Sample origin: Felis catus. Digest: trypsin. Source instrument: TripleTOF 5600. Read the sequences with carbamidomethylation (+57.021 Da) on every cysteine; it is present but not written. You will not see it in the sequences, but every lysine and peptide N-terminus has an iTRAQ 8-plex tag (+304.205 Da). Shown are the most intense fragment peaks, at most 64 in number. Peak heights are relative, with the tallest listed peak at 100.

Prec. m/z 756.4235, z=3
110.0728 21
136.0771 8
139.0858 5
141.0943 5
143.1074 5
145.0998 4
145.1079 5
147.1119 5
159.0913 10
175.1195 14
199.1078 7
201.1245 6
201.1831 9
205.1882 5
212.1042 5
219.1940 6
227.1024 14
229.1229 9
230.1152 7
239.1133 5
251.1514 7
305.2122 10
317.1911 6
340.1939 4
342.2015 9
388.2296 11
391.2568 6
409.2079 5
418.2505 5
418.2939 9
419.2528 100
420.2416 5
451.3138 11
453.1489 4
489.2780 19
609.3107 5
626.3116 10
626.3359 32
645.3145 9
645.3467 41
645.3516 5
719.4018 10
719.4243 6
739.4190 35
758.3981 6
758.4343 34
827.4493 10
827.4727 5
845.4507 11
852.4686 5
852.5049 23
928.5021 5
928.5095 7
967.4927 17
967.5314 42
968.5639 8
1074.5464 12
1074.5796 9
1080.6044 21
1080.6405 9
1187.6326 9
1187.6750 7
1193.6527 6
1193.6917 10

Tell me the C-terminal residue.
Residue: arginine (R).

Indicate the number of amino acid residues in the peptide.
18 residues long.

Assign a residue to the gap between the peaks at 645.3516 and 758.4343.
gap=113.0827; residue=leucine or isoleucine (L/I); residue mass=113.0841

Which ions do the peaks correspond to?
| m/z | ion |
|---|---|
| 175.12 | y1 |
| 317.19 | y3 |
| 388.23 | y4 |
| 489.28 | y5 |
| 626.34 | y6 |
| 739.42 | y7 |
| 852.50 | y8 |
| 967.53 | y9 |
| 1080.60 | y10 |
| 1193.69 | y11 |
| 419.25 | b1 |
| 645.35 | b3 |
| 758.43 | b4 |
| 845.45 | b5 |
| 1074.58 | b7 |
| 1187.68 | b8 |
| 609.31 | y6-NH3 |
| 418.25 | y8-NH3 2+ |
| 827.45 | b5-H2O |
| 928.50 | b6-H2O |
| 391.26 | a1 |
| 199.11 | internal PE-CO |
| 201.12 | internal LS |
| 212.10 | internal TQ-H2O |
| 227.10 | internal PE |
| 230.12 | internal TQ |
| 239.11 | internal HT |
| 251.15 | internal IH |
| 342.20 | internal LID |
| 110.07 | H immonium |
| 305.21 | intact tag |

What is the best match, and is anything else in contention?
NPELSTQLIDIIHTAAAR [confident]

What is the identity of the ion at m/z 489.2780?
The peak at m/z 489.2780 belongs to y5, i.e. the last 5 residues (TAAAR), charge 1+.

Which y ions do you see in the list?
y1, y3, y4, y5, y6, y7, y8, y9, y10 and y11.

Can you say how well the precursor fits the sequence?
The mass error is -4.5 ppm, as the calculated m/z is 756.4269.